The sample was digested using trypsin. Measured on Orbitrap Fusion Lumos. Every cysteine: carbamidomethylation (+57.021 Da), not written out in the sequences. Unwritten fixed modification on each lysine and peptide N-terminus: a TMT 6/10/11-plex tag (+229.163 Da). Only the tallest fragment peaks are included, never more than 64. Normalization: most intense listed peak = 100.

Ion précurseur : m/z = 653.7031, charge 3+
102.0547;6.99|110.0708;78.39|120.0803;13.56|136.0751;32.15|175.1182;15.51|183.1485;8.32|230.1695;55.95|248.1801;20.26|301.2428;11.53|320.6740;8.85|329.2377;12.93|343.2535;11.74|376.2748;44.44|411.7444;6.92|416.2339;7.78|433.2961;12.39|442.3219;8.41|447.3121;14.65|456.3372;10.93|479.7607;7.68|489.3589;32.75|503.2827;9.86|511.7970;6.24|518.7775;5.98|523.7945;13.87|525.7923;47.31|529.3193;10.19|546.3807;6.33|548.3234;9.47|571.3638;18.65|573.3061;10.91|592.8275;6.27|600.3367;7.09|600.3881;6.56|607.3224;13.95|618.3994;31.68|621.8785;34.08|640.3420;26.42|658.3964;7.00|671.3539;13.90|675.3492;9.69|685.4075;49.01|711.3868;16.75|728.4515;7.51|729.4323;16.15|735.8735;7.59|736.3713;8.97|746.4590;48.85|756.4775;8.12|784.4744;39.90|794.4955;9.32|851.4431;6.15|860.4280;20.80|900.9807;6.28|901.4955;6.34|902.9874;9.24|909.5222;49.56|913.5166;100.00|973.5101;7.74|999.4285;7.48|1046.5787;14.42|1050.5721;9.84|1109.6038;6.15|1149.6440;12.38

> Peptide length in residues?
12 amino acid residues.

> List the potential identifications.
#1 VLENVEHYQELK [confident]

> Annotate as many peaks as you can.
y1 (376.27), y2 (489.36), y3 (618.40), y4 (746.46), y5 (909.52), y6 (1046.58), y6++ (523.79), b1 (329.24), b2 (442.32), b3 (571.36), b4 (685.41), b5 (784.47), b6 (913.52), b7 (1050.57), b7++ (525.79), b8++ (607.32), b9++ (671.35), b10++ (735.87), y3-H2O (600.39), y4-H2O (728.45), y4-NH3 (729.43), a1 (301.24), a5 (756.48), Imm-E (102.05), Imm-H (110.07), Imm-Y (136.08), whole tag (230.17), b10++ 13C (736.37)

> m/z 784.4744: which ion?
Peak m/z 784.4744 -> b5: the first 5 residues (VLENV), charge 1+.

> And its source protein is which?
Alpha-1,3/1,6-mannosyltransferase ALG2 (ALG2, A0ABI7X5D8), residues 360 to 371.

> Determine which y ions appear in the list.
y1, y2, y3, y4, y5 and y6.